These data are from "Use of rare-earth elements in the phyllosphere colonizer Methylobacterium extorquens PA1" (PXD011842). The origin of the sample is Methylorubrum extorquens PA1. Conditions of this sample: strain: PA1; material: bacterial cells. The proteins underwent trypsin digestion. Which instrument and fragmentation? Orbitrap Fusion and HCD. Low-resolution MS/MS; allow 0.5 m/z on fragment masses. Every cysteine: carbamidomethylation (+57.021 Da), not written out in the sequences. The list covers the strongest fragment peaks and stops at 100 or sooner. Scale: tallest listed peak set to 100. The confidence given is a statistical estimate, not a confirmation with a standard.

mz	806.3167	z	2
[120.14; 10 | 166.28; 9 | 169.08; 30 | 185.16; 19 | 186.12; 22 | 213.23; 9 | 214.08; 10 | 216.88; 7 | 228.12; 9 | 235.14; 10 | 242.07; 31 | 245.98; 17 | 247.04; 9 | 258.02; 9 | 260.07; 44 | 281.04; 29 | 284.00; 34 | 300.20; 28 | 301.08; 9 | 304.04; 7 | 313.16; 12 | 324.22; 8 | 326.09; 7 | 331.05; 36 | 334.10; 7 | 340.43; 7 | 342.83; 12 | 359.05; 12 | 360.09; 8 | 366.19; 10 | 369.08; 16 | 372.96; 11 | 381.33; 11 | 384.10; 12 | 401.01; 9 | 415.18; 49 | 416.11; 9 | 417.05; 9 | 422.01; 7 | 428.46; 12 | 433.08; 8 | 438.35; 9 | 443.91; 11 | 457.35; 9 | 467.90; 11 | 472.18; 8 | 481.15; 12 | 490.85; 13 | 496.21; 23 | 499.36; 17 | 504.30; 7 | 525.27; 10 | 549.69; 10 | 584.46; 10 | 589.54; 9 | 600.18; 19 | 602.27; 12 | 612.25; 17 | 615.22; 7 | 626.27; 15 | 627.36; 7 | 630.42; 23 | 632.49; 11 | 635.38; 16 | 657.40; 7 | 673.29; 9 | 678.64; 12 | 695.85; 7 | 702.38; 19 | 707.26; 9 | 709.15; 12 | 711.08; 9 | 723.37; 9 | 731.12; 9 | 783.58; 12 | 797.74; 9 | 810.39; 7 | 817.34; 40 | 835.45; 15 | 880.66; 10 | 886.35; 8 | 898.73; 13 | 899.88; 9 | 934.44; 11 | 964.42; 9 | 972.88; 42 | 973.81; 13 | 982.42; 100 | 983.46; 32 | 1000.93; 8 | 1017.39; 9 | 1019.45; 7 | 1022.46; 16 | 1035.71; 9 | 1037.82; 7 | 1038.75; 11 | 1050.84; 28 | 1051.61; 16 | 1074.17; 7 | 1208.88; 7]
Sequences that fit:
* DSGAPAMPGGGGMGGMDF (0.99)
Molecular formula: C65H98N18O24S3
Monoisotopic mass: 1610.6163 Da
Error: +1.5 ppm
Matched intensity: 29%
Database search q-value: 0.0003
Neutral mass: 1610.619 Da
Order taken from the database: D1-G3, P5-A6, P8-G12, M13-M16
Peak assignments:
y1+ 166.28
y2+ 281.04
y6+ 657.40
y11+ 982.42
b3+ 260.07
b4+ 331.05
b6+ 499.36
b7+ 630.42
y9-H2O+ 810.39
y11-H2O+ 964.42
b2-H2O+ 185.16
b3-H2O+ 242.07
b4-H2O+ 313.16
b6-H2O+ 481.15
b7-H2O+ 612.25
a7+ 602.27
Imm-F 120.14
y11+ isotope 983.46